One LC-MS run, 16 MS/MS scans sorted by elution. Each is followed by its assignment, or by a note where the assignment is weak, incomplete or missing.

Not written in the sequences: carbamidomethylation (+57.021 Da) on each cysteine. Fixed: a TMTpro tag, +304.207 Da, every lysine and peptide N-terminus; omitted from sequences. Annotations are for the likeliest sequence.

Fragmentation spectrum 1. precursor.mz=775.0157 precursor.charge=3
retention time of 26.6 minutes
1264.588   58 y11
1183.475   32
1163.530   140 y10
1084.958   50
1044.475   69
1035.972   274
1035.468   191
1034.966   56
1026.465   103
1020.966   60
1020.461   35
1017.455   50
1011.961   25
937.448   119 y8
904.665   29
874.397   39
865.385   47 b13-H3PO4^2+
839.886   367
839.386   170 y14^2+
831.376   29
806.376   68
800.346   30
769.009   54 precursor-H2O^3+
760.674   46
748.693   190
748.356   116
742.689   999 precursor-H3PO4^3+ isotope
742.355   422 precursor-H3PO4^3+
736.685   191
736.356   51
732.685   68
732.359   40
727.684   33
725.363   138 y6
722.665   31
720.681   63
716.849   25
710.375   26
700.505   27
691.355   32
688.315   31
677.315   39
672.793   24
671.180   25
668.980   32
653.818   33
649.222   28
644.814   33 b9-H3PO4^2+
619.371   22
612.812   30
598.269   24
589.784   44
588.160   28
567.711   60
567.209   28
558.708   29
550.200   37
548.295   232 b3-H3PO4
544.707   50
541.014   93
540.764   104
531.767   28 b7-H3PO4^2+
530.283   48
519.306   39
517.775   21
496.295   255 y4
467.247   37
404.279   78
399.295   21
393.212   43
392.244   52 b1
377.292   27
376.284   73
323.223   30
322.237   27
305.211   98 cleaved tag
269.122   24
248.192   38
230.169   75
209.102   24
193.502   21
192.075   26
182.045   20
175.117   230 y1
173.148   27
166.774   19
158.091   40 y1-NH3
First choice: SSS[+79.9663]PCRTPEPDNDAHLR, high; else SS[+79.9663]SPCRTPEPDNDAHLR, very low
The fragments leave the site open.
Formula: C85[13C]7H149N28[15N]2O36PS
Error: -5.7 ppm
Matched intensity: 44%
Source protein: Ubiquitin carboxyl-terminal hydrolase 20 (USP20, Q9Y2K6)
Taxon: Homo sapiens

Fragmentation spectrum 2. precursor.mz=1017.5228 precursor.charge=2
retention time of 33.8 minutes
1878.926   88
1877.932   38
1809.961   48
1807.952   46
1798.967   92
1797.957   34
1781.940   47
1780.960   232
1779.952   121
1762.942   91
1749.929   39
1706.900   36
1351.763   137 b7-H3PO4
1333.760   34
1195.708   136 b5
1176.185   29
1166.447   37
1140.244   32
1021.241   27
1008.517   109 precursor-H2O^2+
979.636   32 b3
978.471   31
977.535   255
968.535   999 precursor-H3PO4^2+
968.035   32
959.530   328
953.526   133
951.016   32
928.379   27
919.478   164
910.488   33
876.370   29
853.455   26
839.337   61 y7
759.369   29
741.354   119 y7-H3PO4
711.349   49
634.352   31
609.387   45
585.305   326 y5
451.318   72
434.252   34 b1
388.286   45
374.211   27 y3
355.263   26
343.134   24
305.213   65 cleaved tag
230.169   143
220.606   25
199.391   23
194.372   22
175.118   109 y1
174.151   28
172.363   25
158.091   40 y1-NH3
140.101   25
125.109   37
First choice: ELKTDSS[+79.9663]PNQAR, high; else ELKTDS[+79.9663]SPNQAR, very low
The fragments leave the site open.
Formula: C70[13C]14H143N20[15N]4O31P
Error: -6.4 ppm
Matched intensity: 44%

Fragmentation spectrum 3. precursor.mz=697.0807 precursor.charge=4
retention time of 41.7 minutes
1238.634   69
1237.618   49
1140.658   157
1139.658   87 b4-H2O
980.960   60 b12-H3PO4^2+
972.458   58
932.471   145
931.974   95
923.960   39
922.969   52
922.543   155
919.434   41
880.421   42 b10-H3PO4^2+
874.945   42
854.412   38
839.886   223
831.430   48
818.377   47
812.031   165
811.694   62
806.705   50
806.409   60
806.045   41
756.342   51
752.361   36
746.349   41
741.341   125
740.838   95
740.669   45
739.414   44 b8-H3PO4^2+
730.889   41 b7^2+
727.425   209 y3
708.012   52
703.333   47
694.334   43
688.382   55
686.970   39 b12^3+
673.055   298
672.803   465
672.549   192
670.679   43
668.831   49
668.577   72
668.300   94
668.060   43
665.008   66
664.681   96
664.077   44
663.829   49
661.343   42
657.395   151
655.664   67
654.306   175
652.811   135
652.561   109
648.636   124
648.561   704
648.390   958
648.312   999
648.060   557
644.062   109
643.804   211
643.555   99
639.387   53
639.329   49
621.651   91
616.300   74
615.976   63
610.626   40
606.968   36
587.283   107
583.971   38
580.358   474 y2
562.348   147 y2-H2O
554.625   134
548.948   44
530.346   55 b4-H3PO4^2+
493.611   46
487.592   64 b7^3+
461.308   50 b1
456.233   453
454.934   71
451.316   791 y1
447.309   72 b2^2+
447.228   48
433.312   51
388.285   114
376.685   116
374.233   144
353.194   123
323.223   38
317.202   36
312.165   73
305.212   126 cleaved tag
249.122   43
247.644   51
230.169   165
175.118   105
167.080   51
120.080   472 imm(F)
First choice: RKPS[+79.9663]TSDDS[+79.9663]DSNFEK, moderate; else RKPSTS[+79.9663]DDS[+79.9663]DSNFEK, very low; else RKPS[+79.9663]TS[+79.9663]DDSDSNFEK, very low
The fragments leave the site open.
Source protein: DNA topoisomerase 2-alpha (TOP2A, P11388)
Taxon: Homo sapiens

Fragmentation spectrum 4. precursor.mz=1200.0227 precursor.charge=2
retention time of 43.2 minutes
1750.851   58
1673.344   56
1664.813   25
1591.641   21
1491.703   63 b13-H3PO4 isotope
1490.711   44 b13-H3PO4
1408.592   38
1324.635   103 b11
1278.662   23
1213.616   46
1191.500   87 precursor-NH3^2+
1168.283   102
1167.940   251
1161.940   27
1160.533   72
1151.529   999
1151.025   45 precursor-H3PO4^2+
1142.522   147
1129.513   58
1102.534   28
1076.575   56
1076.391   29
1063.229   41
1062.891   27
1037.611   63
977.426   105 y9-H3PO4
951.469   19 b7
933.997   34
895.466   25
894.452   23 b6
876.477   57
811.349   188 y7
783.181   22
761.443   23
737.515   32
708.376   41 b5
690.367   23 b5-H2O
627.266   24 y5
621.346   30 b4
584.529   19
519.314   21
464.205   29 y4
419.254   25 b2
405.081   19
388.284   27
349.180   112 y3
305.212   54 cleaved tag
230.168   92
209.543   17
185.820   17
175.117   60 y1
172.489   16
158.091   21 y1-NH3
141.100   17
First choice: GGTTSWGTSGQPS[+79.9663]PSYDSSR, very high
Formula: C91[13C]7H149N26[15N]2O40P
Error: -3.8 ppm
Matched intensity: 30%
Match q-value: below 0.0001

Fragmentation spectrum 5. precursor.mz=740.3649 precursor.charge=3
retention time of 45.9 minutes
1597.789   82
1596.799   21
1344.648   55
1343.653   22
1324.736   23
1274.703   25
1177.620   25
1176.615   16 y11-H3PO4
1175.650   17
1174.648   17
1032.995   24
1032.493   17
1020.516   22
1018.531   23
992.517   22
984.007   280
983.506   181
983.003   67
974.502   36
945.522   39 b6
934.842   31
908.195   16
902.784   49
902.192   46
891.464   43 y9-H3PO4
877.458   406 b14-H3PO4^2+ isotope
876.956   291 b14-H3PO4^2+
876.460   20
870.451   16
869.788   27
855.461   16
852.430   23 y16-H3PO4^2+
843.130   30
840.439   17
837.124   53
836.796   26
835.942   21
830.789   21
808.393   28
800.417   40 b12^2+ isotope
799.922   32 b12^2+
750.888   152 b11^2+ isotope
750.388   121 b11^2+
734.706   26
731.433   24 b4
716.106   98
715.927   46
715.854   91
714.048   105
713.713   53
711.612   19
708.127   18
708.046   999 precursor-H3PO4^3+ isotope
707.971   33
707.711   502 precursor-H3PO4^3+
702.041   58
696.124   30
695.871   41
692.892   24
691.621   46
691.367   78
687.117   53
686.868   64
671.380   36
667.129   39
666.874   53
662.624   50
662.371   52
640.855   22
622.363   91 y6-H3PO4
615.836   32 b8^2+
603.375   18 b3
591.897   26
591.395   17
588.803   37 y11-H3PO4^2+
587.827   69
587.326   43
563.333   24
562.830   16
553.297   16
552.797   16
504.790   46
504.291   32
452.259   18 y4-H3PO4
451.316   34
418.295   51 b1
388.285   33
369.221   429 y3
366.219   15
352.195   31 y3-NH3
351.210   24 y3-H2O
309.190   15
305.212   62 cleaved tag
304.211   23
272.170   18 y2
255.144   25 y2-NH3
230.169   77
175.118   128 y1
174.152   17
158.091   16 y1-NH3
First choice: IGQQVDREPGDVAT[+79.9663]PPR, very high
Formula: C85[13C]7H153N26[15N]2O33P
Error: -15.3 ppm
Matched intensity: 55%
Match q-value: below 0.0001
Source protein: Origin recognition complex subunit 6 (ORC6, Q9Y5N6)
Taxon: Homo sapiens

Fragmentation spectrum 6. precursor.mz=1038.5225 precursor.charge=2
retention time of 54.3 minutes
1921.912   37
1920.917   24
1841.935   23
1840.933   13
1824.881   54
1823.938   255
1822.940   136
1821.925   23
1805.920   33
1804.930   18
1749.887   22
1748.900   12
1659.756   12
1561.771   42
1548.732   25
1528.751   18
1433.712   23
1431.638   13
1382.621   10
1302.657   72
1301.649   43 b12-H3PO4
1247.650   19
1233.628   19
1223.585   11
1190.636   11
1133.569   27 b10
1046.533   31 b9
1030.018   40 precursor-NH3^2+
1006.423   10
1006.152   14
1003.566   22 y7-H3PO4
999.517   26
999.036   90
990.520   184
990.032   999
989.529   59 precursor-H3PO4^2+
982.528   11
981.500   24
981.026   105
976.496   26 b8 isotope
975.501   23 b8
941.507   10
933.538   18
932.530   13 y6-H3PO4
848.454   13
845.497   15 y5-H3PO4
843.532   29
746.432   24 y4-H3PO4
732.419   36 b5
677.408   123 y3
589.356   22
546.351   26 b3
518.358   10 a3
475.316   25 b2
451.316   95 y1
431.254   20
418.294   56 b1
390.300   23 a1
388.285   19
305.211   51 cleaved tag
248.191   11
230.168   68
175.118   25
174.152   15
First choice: LGAGEGGEASVS[+79.9663]PEK, very high
Formula: C73[13C]14H145N18[15N]4O33P
Error: -6.2 ppm
Matched intensity: 23%
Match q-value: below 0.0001
Source protein: Treacle protein (TCOF1, Q13428)
Taxon: Homo sapiens

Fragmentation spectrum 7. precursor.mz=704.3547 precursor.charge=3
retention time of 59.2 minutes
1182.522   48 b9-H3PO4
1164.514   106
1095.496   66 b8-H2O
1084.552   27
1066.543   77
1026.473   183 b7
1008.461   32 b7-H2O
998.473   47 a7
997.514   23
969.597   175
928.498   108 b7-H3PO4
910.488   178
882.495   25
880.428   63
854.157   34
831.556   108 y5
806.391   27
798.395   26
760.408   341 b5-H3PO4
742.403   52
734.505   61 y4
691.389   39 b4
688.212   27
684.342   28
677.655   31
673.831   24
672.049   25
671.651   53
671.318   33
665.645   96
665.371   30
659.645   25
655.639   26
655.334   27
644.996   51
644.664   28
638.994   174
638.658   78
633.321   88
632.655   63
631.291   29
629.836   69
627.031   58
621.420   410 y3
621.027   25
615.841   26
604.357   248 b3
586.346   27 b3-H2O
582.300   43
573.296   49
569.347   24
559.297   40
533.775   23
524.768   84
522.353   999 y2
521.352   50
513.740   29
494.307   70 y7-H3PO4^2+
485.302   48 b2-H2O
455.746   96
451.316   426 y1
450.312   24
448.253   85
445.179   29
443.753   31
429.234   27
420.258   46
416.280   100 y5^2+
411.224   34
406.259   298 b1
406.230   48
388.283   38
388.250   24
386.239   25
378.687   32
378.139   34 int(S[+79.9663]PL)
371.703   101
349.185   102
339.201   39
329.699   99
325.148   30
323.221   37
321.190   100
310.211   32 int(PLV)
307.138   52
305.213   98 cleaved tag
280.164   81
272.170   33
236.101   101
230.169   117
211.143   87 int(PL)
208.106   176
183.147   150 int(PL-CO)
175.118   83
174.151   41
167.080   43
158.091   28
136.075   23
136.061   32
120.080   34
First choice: TPTSS[+79.9663]PASS[+79.9663]PLVAK, moderate; else TPTSS[+79.9663]PAS[+79.9663]SPLVAK, very low
The fragments leave the site open.
Source protein: Ribosomal RNA processing protein 1 homolog B (RRP1B, Q14684)
Taxon: Homo sapiens

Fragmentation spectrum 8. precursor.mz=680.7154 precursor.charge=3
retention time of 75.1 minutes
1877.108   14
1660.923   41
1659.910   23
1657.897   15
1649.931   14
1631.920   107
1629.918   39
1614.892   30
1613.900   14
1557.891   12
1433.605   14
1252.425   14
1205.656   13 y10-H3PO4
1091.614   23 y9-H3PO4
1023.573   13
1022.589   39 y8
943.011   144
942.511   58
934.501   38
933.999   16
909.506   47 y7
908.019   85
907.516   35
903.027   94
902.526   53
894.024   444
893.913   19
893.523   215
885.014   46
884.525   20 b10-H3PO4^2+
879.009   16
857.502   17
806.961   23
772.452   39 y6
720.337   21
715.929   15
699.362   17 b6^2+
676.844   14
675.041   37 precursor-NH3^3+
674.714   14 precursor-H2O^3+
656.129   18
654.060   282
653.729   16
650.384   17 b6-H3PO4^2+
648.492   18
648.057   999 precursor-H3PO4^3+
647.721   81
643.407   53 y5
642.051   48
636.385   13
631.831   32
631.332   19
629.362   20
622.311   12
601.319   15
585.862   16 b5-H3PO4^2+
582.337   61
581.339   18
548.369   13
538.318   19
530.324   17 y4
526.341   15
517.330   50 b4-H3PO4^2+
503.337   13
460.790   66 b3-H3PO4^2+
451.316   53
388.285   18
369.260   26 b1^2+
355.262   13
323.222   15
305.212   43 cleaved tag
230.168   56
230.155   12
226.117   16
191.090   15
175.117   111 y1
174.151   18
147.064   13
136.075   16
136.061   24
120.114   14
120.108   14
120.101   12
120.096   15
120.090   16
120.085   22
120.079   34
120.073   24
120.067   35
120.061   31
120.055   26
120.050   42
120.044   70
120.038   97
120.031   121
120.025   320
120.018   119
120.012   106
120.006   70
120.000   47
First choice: KNS[+79.9663]IHELLLER, very high
Formula: C75[13C]14H153N20[15N]4O27P
Error: -8.9 ppm
Matched intensity: 30%
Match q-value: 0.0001
Source protein: Protein phosphatase Slingshot homolog 2 (SSH2, Q76I76)
Taxon: Homo sapiens

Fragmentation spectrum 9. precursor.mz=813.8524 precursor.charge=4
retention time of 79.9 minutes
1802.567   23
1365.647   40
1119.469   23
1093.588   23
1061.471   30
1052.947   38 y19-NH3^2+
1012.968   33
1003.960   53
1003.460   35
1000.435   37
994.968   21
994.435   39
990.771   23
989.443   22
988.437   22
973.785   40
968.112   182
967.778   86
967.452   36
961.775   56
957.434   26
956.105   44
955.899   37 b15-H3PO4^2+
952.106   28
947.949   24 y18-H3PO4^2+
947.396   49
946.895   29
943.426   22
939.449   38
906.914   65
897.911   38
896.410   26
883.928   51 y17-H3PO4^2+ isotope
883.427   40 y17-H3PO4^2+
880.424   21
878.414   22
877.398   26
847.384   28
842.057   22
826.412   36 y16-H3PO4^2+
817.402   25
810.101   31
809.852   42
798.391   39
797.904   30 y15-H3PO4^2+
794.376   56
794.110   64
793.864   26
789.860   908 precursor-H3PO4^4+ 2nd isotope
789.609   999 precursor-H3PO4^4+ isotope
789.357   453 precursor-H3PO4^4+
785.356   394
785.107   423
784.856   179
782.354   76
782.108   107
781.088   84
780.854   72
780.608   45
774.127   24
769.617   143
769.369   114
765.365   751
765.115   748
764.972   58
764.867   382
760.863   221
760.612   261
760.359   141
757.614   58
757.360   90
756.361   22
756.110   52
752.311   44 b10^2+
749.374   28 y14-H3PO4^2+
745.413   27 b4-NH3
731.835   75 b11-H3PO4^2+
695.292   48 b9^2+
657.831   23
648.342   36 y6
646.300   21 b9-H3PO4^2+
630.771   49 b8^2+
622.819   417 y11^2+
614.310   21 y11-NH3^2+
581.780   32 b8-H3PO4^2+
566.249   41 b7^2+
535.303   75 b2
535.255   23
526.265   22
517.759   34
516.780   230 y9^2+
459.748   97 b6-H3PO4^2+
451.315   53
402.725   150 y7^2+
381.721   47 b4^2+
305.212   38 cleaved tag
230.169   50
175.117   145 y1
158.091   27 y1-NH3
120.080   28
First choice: TEARSS[+79.9663]DEENGPPSS[+79.9663]PDLDRIAASMR, low; else TEARS[+79.9663]SDEENGPPSS[+79.9663]PDLDRIAASMR, low
The fragments leave the site open.

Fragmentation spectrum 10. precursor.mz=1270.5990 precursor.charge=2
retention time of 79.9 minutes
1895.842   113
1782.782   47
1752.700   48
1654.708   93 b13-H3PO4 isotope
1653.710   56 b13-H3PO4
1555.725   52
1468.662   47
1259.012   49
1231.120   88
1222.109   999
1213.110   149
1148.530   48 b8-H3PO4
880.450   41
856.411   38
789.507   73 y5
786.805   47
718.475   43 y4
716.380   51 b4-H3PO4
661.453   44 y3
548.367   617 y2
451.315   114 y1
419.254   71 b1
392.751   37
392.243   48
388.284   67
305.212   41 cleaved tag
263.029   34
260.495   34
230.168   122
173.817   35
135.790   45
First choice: NLS[+79.9663]DTESDSMTADAGLPK, low; else NLSDTES[+79.9663]DSMTADAGLPK, very low; else NLSDT[+79.9663]ESDSMTADAGLPK, very low; else NLSDTESDS[+79.9663]MTADAGLPK, very low
The fragments leave the site open.
Source protein: Uncharacterized protein C19orf44 (C19orf44, Q9H6X5)
Taxon: Homo sapiens

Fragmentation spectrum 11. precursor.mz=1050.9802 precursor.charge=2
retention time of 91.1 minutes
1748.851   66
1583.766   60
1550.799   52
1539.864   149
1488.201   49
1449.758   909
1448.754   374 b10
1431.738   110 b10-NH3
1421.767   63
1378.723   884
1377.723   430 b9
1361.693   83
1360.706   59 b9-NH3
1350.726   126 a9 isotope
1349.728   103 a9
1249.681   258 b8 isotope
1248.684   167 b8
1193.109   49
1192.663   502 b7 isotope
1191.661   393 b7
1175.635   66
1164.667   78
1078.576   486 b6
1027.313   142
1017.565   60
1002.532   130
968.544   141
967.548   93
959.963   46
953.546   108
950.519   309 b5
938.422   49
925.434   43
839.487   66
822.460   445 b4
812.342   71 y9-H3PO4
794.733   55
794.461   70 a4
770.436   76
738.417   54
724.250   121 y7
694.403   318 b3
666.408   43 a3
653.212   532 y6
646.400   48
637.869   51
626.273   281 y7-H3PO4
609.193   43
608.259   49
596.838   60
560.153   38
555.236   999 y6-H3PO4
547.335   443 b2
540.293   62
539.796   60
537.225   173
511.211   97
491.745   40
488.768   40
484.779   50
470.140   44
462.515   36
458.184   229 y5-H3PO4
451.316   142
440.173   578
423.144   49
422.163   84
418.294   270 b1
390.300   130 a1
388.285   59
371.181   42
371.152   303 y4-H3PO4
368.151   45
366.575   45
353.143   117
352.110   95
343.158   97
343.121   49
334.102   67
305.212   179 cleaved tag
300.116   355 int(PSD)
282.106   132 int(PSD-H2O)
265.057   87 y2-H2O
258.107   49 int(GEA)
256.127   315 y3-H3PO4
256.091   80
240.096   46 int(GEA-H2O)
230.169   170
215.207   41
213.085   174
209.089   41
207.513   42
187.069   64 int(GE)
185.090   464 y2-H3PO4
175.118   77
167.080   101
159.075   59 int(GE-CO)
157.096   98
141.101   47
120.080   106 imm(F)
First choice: LEFQQQLGEAPSDAS[+79.9663]P, very high
Formula: C82[13C]7H139N20[15N]2O34P
Error: -13.3 ppm
Matched intensity: 58%
Source protein: Bublin coiled-coil protein (BBLN, Q9BUW7)
Taxon: Homo sapiens

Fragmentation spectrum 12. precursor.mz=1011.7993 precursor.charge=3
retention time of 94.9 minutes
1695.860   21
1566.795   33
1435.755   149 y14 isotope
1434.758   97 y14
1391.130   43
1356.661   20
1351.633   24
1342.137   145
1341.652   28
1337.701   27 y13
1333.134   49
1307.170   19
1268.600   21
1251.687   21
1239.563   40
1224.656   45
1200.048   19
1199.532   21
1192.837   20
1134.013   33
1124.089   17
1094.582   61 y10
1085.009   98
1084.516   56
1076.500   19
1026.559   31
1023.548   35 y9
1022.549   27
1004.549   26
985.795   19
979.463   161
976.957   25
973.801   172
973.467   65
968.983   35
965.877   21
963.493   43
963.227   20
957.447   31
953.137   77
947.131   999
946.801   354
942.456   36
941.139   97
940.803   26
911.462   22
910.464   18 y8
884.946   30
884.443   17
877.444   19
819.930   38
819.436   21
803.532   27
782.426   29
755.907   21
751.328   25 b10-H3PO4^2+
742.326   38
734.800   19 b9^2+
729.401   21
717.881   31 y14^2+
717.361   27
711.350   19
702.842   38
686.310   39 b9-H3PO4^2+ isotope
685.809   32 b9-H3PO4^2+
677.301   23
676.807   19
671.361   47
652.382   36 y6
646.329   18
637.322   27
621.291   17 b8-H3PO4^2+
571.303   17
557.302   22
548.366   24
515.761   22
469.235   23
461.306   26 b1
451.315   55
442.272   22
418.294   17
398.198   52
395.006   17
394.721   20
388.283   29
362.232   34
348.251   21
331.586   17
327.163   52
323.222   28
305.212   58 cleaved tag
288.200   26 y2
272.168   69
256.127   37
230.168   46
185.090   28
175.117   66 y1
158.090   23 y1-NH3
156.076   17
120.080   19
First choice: RQES[+79.9663]SSS[+79.9663]LEMPSGVALEEGAHVLR, very low; else RQES[+79.9663]SS[+79.9663]SLEMPSGVALEEGAHVLR, very low; else RQESS[+79.9663]SS[+79.9663]LEMPSGVALEEGAHVLR, very low; else RQES[+79.9663]S[+79.9663]SSLEMPSGVALEEGAHVLR, very low
The fragments leave the site open.

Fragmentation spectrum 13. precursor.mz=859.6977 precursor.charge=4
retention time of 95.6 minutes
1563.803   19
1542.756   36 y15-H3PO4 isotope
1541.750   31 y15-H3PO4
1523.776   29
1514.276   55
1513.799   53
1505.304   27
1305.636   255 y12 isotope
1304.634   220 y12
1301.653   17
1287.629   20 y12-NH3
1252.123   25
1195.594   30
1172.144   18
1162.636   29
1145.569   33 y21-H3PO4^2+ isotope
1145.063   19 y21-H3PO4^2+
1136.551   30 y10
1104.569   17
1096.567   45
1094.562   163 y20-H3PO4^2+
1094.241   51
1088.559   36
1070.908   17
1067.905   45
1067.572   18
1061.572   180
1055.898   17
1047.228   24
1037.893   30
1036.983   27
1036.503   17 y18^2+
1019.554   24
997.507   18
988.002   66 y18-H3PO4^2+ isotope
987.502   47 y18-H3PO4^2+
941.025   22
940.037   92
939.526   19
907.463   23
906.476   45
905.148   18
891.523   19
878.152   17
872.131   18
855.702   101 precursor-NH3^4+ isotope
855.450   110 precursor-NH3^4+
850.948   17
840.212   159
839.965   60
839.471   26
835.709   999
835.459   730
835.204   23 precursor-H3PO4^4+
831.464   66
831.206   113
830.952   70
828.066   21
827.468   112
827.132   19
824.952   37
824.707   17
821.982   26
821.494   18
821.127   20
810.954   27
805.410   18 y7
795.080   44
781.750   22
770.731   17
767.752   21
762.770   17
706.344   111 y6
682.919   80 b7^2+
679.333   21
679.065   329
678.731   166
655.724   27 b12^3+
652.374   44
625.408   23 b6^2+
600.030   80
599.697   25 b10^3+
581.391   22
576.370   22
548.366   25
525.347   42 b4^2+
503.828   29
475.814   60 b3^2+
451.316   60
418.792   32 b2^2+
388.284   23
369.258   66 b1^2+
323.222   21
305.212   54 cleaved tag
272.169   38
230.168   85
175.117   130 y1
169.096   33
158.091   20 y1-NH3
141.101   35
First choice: KVNVTVDYIRPAS[+79.9663]PATETVPAFSER, high
Formula: C138[13C]14H246N35[15N]4O48P
Error: -13.9 ppm
Matched intensity: 28%
Source protein: Staphylococcal nuclease domain-containing protein 1 (SND1, Q7KZF4)
Taxon: Homo sapiens

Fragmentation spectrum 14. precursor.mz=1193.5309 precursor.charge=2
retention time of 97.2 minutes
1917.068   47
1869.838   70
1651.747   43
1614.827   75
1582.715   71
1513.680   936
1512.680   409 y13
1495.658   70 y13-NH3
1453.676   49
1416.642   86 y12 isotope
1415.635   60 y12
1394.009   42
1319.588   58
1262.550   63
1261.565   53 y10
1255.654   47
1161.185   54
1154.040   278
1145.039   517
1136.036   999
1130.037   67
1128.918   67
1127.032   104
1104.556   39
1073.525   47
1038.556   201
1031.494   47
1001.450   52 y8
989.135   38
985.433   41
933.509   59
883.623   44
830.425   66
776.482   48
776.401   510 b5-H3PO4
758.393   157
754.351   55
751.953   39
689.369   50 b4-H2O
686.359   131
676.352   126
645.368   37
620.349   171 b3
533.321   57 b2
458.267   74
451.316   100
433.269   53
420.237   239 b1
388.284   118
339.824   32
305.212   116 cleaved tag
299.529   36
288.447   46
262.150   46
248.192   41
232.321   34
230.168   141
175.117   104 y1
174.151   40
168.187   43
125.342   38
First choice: DLSSS[+79.9663]PPGPYGQEMYAFR, moderate; else DLSS[+79.9663]SPPGPYGQEMYAFR, very low
The fragments leave the site open.
Source protein: 5'-AMP-activated protein kinase subunit beta-2 (PRKAB2, O43741)
Taxon: Homo sapiens

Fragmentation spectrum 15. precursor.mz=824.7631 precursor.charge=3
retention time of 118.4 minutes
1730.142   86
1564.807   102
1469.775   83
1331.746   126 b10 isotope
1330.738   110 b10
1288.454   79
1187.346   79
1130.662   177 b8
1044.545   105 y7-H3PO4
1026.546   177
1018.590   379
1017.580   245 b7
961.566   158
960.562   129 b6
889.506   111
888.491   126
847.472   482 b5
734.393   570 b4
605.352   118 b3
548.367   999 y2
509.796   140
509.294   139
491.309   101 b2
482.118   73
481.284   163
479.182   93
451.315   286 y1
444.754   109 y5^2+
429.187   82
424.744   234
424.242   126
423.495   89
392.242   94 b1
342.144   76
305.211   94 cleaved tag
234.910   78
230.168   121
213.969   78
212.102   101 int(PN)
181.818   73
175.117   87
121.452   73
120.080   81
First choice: SVNEILGLAESS[+79.9663]PNEPK, high; else SVNEILGLAES[+79.9663]SPNEPK, very low
The fragments leave the site open.
Formula: C92[13C]14H177N22[15N]4O38P
Error: -5.3 ppm
Matched intensity: 55%
Source protein: Caspase activity and apoptosis inhibitor 1 (CAAP1, Q9H8G2)
Taxon: Homo sapiens

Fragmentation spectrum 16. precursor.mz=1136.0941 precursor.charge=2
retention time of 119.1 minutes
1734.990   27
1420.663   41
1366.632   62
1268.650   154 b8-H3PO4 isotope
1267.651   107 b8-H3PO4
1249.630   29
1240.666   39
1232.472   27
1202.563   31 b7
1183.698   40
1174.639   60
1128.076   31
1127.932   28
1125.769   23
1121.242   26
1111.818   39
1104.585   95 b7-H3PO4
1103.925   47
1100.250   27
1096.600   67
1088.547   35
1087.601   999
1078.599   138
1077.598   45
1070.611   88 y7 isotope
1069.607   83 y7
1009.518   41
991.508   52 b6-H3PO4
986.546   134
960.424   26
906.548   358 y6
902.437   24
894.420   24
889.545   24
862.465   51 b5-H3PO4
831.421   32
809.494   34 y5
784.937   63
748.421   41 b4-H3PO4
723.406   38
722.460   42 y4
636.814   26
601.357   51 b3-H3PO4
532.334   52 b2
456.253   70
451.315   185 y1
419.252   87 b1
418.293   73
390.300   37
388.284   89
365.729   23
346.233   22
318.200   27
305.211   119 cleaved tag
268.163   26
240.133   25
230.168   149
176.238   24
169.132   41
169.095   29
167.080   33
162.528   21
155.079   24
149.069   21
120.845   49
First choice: NLS[+79.9663]FNELYPSGTLK, very high
Formula: C88[13C]14H162N19[15N]4O32P
Error: -4.8 ppm
Matched intensity: 35%
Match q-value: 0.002

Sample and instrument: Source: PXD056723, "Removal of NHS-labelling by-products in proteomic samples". The study's record names Homo sapiens and Bos taurus. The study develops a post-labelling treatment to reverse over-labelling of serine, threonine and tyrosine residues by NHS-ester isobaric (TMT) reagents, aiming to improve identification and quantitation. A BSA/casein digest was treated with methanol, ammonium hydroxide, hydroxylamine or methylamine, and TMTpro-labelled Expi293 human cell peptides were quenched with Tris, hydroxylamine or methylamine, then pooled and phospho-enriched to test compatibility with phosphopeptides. Sample conditions: strain: Expi293; material: cell line tryptic peptides; treatment: pooled quench conditions; extract: phosphopeptide enriched (Zr IMAC); pooled channels: Tris, hydroxylamine, methylamine quench. Proteins were subjected to digestion with trypsin. Note that the data were acquired on Orbitrap Ascend with HCD fragmentation.